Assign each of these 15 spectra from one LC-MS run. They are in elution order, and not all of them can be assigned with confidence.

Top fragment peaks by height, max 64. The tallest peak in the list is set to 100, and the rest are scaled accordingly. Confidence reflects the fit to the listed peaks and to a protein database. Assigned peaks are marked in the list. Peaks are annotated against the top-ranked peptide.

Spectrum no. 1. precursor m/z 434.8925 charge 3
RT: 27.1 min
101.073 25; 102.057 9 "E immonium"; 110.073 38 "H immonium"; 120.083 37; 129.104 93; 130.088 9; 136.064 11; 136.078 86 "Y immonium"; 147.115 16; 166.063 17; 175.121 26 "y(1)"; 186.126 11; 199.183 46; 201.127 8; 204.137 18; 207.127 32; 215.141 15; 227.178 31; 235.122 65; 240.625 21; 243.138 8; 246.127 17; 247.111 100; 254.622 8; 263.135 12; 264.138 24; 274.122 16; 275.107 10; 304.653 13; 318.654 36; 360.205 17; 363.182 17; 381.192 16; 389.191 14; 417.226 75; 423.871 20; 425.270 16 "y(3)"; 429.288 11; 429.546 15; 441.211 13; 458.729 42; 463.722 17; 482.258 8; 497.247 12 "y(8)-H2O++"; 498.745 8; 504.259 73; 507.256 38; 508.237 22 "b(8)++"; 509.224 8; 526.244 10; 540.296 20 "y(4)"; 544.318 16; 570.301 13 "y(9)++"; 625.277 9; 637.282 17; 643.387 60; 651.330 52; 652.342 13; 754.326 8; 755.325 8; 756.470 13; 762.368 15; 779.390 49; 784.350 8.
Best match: YKENEVDHLR
Estimated probability: 0.90
Modifications: none | Calculated monoisotopic mass: 1301.6364 Da | Cleavages seen: 5 of 9 | Protein match: HAD family hydrolase (RAK27_03405, A0AAW9JVM7)
Likely also present: ILVDGKPK/2 at m/z 435.28, with y(1) 147.115, b(2) 227.178, y(4) 429.288, y(5) 544.318, y(6) 643.387, y(7) 756.470

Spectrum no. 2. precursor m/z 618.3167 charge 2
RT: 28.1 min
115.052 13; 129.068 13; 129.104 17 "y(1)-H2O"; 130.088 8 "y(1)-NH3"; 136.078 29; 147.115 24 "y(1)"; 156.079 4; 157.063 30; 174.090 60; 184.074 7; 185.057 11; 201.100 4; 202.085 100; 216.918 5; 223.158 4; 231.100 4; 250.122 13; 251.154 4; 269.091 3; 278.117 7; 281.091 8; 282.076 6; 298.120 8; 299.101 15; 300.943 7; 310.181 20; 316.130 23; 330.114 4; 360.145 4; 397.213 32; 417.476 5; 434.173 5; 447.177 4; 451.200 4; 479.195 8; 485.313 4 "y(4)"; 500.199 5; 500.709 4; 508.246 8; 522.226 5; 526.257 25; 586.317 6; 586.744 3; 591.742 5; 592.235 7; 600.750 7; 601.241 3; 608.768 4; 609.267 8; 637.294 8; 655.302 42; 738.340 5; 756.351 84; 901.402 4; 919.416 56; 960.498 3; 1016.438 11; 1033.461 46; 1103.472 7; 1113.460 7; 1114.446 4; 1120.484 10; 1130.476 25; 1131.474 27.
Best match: KMSEM(+15.99)QPQLK
Estimated probability: 0.50
Next best: KM(+15.99)SEMQPQLK (0.10)

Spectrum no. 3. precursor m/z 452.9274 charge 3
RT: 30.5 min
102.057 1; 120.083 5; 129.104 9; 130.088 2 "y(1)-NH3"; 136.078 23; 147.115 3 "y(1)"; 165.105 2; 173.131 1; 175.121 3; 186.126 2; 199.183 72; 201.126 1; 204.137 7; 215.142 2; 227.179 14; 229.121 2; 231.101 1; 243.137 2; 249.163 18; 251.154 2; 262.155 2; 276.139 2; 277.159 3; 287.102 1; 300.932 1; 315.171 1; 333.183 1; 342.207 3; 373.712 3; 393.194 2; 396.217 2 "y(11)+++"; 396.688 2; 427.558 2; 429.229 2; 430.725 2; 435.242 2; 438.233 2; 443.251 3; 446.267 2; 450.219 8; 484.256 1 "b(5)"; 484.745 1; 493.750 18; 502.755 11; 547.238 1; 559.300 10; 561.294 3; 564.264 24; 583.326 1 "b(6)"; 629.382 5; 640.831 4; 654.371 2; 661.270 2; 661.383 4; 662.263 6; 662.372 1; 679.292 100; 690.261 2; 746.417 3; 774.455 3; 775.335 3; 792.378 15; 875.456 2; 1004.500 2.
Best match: LGNQAVIAEDAKK
Estimated probability: 0.60

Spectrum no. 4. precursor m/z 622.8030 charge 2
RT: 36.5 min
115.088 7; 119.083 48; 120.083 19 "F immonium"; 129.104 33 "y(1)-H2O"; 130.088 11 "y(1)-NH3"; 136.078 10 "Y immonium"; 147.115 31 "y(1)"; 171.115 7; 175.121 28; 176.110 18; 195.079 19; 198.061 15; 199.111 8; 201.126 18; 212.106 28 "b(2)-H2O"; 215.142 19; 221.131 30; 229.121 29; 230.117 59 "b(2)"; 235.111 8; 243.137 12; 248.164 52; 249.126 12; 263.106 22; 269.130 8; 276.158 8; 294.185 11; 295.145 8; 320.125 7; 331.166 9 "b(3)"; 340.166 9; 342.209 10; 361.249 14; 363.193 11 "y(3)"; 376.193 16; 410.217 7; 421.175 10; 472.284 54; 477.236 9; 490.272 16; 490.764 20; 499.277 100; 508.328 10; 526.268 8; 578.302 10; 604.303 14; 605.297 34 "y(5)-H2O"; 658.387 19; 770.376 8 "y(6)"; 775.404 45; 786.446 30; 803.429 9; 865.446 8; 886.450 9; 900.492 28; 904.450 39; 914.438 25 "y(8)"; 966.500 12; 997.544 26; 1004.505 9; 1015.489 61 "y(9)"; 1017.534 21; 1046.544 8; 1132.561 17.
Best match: TQTGSFPYTDK
Estimated probability: 0.98
Modifications: none | Calculated monoisotopic mass: 1243.5721 Da | Cleavages seen: 5 of 10 | Protein match: S1-like domain-containing RNA-binding protein (RAK27_17415, A0AAW9K9F3)
Likely also present: IDIEGEQNVTK/2 at m/z 623.33, with b(2) 229.121, y(2) 248.164, b(3) 342.209, y(7) 775.404, y(8) 904.450, y(9) 1017.534, y(10) 1132.561

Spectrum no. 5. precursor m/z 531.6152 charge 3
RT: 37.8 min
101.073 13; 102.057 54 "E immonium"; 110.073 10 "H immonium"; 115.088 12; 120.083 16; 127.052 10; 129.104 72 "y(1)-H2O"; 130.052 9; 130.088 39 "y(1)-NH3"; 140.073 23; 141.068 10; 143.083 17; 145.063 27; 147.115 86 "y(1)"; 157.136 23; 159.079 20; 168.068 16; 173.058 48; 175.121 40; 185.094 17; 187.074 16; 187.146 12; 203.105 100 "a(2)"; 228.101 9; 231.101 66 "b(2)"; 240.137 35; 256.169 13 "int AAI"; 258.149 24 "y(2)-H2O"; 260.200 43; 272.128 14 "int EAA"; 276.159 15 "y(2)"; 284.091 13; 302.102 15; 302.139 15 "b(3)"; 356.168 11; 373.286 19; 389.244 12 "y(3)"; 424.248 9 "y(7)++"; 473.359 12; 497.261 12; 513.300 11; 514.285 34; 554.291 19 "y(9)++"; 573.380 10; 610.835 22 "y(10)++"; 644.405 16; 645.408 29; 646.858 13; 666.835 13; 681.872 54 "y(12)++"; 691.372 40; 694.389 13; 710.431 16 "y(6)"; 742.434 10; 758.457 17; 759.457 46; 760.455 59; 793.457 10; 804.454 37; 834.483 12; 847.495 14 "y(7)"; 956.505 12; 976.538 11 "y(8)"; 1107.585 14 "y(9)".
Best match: TEAAIMEHHALLEK
Estimated probability: 0.99
Modifications: none | Calculated monoisotopic mass: 1591.8028 Da | Cleavages seen: 10 of 13 | Protein match: CCA-adding enzyme (cca, A0AAW9JY30)

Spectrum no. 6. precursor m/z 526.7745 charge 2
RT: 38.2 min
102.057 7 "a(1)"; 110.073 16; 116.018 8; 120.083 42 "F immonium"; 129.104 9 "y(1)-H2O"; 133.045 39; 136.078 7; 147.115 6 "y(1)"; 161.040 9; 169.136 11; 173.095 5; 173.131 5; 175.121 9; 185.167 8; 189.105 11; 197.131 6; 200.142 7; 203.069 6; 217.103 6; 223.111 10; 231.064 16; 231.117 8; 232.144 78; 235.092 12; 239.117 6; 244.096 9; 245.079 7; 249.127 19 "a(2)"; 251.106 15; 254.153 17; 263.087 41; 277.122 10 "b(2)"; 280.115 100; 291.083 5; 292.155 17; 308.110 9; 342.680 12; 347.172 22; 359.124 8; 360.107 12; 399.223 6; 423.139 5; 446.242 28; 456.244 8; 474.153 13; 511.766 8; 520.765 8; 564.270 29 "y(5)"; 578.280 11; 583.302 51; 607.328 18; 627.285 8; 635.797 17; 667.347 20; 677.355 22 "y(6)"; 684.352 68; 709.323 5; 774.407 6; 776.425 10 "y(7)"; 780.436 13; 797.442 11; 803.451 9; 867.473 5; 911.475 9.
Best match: EFVISDSQK
Estimated probability: 0.90
Modifications: none | Calculated monoisotopic mass: 1051.5186 Da | Cleavages seen: 4 of 8 | Protein match: Glycine--tRNA ligase beta subunit (glyS, A0AAW9K0B3)
Likely also present: C(+57.02)FDDENITHVDGR/3 at m/z 526.57, with y(1) 175.121, y(2) 232.144, b(2) 308.110, y(3) 347.172, b(3) 423.139, y(4) 446.242, y(5) 583.302, y(6) 684.352, y(7) 797.442

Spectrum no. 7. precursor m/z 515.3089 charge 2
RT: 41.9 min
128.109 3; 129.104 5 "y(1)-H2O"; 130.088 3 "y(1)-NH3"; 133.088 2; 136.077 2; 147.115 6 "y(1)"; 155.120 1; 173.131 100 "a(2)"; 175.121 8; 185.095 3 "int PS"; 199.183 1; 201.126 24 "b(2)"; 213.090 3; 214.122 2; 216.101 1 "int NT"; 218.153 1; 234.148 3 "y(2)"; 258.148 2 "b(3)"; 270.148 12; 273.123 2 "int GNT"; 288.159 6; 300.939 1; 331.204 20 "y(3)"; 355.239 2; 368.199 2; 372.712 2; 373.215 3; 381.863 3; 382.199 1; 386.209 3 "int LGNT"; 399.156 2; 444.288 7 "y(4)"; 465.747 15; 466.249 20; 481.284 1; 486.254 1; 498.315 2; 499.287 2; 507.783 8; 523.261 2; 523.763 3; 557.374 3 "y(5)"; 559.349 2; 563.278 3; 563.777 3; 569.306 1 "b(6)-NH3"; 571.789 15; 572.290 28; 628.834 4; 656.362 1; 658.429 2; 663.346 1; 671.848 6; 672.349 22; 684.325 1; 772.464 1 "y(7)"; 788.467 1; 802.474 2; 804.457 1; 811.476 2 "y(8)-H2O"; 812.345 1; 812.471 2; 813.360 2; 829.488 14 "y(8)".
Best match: SLGNTILPSK
Estimated probability: 0.99
Modifications: none | Calculated monoisotopic mass: 1028.5866 Da | Cleavages seen: 7 of 9 | Protein match: Isoleucine--tRNA ligase (ileS, A0AAW9KAK8)

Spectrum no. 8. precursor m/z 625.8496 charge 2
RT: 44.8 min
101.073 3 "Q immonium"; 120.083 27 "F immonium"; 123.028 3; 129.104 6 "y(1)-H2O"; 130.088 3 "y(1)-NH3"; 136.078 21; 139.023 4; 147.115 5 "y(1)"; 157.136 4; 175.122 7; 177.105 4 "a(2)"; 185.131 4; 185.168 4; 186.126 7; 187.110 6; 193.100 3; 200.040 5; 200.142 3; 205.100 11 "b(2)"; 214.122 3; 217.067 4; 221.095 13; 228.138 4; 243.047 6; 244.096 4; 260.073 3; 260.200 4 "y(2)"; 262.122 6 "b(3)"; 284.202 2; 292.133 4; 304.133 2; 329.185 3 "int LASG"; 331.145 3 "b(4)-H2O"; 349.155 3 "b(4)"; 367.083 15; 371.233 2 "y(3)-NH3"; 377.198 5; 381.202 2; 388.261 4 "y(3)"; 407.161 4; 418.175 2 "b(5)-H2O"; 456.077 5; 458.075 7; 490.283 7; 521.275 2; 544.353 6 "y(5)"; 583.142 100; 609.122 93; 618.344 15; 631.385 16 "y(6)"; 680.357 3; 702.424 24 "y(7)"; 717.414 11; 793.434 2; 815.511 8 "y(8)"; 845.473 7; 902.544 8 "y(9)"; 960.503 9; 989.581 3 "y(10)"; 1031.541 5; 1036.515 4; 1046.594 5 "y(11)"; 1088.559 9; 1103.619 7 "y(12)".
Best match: FGGSSLASGVQLK
Estimated probability: 0.99
Modifications: none | Calculated monoisotopic mass: 1249.6667 Da | Cleavages seen: 11 of 12 | Protein match: Aspartokinase (RAK27_01810, A0AAW9JV98)

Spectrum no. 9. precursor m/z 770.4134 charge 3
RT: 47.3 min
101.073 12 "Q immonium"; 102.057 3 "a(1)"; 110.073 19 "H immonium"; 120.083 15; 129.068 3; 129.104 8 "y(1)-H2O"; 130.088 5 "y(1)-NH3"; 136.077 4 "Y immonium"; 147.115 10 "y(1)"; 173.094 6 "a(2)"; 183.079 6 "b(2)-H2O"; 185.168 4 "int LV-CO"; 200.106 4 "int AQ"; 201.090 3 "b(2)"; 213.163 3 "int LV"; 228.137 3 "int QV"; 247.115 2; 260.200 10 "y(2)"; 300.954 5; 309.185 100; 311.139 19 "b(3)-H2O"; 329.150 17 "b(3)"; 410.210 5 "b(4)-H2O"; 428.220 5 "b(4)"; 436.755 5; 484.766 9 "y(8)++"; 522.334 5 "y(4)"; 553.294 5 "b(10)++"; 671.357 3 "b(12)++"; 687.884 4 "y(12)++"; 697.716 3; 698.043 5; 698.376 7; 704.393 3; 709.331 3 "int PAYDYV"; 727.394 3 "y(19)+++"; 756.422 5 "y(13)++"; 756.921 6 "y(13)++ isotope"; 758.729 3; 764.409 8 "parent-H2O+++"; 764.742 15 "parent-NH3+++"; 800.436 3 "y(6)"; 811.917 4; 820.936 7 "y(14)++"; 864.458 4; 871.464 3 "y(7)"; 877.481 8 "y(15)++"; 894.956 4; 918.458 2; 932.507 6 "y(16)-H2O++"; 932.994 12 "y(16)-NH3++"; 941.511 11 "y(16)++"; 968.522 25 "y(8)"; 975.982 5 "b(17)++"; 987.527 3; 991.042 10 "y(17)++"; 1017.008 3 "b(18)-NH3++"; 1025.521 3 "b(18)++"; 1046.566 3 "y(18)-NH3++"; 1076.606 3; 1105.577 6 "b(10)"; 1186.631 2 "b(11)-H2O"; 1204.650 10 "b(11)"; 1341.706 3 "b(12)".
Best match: EAQVQIEHGLVHPAYDYVLK
Estimated probability: 0.99
Modifications: none | Calculated monoisotopic mass: 2308.1852 Da | Cleavages seen: 17 of 19 | Protein match: Glycine--tRNA ligase alpha subunit (glyQ, A0AAW9JWU7)

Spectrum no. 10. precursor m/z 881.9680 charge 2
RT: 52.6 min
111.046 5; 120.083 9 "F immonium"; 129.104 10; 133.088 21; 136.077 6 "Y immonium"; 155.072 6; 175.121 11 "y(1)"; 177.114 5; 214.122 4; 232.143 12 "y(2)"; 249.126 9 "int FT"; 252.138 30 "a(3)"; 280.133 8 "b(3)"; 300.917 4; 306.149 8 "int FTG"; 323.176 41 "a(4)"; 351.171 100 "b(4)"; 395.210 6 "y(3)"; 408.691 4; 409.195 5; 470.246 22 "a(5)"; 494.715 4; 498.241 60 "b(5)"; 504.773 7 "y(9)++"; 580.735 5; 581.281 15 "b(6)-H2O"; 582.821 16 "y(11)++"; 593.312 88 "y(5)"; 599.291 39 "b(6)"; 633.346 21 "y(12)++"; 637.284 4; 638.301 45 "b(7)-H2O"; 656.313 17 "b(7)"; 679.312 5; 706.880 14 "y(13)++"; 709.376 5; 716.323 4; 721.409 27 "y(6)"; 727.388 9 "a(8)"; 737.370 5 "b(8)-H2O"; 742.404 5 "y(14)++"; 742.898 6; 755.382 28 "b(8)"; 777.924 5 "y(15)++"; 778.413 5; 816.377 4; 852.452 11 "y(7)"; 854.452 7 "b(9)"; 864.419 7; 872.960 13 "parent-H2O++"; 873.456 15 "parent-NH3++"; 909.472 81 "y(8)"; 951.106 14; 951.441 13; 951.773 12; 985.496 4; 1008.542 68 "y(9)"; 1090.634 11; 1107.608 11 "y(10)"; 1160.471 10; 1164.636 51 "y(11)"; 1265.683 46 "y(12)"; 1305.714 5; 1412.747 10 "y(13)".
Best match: (-17.03)-QPAAFTGVVGMKPTYGR
Estimated probability: 0.99
Modifications: cyclisation to pyroglutamate on the N-terminus | Calculated monoisotopic mass: 1761.8872 Da | Cleavages seen: 14 of 16 | Protein match: Glutamyl-tRNA(Gln) amidotransferase subunit A (gatA, A0AAW9K2H9)

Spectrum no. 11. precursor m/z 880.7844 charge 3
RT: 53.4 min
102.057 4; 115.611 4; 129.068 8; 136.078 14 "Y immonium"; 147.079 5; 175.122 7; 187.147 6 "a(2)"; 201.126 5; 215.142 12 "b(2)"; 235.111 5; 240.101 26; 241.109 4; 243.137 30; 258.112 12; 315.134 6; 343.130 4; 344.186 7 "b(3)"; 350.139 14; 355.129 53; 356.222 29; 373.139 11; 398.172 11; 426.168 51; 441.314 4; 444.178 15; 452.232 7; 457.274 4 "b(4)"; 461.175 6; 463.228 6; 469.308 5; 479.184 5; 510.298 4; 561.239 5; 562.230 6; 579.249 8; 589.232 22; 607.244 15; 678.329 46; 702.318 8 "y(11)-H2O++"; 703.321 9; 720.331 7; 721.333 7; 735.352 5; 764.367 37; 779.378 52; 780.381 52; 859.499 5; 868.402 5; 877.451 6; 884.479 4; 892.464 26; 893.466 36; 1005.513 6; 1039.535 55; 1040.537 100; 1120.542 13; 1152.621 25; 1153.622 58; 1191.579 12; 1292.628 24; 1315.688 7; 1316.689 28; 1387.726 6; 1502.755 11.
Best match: TIELHALTKPDFNM(+15.99)VDYVFNEK
Estimated probability: 0.30
Next best: TIEIHALTKPDFNM(+15.99)VDYVFNEK (0.30)

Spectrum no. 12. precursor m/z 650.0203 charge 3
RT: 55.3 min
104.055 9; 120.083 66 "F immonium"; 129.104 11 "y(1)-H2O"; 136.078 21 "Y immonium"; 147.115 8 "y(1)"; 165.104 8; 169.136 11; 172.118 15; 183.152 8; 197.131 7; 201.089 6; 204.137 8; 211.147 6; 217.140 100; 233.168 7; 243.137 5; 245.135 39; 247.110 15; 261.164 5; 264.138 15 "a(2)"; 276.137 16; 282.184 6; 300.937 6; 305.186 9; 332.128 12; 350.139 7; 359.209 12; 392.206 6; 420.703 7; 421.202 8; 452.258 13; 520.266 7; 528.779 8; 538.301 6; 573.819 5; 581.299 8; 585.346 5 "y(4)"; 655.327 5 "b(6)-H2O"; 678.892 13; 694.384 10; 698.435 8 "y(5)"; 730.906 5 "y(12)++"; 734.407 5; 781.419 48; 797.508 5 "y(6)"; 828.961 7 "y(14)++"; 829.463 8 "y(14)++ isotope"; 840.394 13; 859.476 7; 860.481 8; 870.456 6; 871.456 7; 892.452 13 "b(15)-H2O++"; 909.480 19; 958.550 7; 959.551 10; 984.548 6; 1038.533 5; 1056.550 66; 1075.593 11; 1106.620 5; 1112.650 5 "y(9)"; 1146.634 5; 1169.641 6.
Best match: QYPVANYSDLVLFYKK
Estimated probability: 0.90
Modifications: none | Calculated monoisotopic mass: 1947.0142 Da | Cleavages seen: 7 of 15 | Protein match: YslB family protein (RAK27_06865, A0AAW9JXZ5)
Likely also present: MIFQSLEFTGK/2 at m/z 650.84, with y(2) 204.137, b(2) 245.135, y(3) 305.186, b(3) 392.206, y(4) 452.258, b(4) 520.266, y(5) 581.299, y(6) 694.384, y(7) 781.419, y(8) 909.480, y(9) 1056.550, y(10) 1169.641

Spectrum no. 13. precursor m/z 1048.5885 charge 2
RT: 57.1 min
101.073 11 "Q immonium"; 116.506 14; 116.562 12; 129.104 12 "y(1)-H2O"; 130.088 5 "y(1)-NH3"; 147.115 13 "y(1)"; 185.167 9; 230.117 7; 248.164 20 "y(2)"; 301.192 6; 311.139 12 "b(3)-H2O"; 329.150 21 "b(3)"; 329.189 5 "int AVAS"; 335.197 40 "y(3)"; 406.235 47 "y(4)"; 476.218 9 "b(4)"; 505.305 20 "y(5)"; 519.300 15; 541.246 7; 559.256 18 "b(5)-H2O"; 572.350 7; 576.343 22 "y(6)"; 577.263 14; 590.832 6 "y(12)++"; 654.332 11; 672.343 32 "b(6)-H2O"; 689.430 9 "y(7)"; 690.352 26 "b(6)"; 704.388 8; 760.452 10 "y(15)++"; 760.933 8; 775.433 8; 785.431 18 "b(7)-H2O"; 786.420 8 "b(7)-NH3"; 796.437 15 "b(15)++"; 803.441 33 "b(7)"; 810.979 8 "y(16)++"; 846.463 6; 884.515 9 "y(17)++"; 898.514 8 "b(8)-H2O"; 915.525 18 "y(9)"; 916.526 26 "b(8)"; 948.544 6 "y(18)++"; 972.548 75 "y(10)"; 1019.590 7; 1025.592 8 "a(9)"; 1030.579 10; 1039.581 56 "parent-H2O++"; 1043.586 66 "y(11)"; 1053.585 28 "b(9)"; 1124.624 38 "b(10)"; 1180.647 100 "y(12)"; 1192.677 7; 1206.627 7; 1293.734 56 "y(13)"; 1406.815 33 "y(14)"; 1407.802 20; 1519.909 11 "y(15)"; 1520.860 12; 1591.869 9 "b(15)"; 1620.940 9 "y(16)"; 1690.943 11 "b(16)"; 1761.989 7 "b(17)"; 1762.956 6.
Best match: EAQFTLLLHAGPEIAVASTK
Estimated probability: 0.99
Modifications: none | Calculated monoisotopic mass: 2095.1314 Da | Cleavages seen: 17 of 19

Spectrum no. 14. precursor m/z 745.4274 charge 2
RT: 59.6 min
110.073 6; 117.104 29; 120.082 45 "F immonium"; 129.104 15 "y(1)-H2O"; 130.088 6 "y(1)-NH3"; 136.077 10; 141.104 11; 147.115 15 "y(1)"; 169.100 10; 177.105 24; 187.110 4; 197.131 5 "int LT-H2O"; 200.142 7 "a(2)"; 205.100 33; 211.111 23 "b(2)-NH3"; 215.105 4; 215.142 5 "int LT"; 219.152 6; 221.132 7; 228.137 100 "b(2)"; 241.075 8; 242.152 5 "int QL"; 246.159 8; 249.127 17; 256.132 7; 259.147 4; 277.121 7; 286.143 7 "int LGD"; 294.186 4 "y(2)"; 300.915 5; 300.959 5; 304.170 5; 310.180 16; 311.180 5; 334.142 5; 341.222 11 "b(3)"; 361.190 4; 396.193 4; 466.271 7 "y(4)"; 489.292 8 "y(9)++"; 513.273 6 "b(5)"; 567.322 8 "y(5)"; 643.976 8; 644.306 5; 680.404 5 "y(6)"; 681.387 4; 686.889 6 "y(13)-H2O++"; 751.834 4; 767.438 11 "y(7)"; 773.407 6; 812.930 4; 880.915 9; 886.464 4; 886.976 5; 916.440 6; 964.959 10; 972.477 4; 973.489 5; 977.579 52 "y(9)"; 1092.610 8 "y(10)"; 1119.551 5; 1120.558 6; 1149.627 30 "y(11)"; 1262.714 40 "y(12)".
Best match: VQLGDPLSLTTAFK
Estimated probability: 0.99
Modifications: none | Calculated monoisotopic mass: 1488.8188 Da | Cleavages seen: 10 of 13 | Protein match: M24 family metallopeptidase (RAK27_07150, A0AAW9JS46)

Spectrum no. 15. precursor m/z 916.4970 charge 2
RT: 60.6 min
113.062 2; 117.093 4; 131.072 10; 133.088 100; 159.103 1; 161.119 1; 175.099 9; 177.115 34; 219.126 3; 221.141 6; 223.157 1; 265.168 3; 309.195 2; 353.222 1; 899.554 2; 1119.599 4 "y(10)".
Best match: QIGSVEVPQDAFMAVLK
Estimated probability: 0.60

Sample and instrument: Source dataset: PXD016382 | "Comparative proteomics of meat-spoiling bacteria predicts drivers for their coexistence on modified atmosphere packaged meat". Proteins were digested with trypsin. MS2 spectra: HCD, acquired on Q Exactive HF-X.